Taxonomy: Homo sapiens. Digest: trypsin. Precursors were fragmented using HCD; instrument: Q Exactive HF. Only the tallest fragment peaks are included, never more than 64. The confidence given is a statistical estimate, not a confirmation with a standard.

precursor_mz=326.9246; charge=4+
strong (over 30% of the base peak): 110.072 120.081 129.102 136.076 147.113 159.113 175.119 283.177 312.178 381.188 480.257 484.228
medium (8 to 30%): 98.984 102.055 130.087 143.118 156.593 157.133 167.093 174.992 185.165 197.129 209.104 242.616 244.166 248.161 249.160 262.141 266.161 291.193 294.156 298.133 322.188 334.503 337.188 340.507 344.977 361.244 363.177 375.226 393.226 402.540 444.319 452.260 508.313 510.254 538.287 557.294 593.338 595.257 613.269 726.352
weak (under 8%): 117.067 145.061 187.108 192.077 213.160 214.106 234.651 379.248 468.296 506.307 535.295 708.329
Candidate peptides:
#1 VSVH(+57.02)VIEGDHR - likely, 80%
#2 (+57.02)-VSVHVIEGDHR - long shot, 10%
Protein match: Fatty acid synthase (FASN, P49327)
Identified fragments for the leading candidate: {"102.055": "Imm-E", "110.072": "Imm-H", "156.593": "y2++", "159.113": "a2", "175.119": "y1", "187.108": "b2", "214.106": "y3++", "242.616": "y4++", "298.133": "y5-H2O++", "312.178": "y2", "340.507": "y8+++", "363.177": "internal SVH(+57.02)-H2O", "381.188": "internal SVH(+57.02)", "393.226": "internal VH(+57.02)V", "402.540": "y10+++", "452.260": "a4", "480.257": "b4", "484.228": "y4", "506.307": "internal VH(+57.02)VI", "510.254": "y8++", "595.257": "y5-H2O", "613.269": "y5", "726.352": "y6"}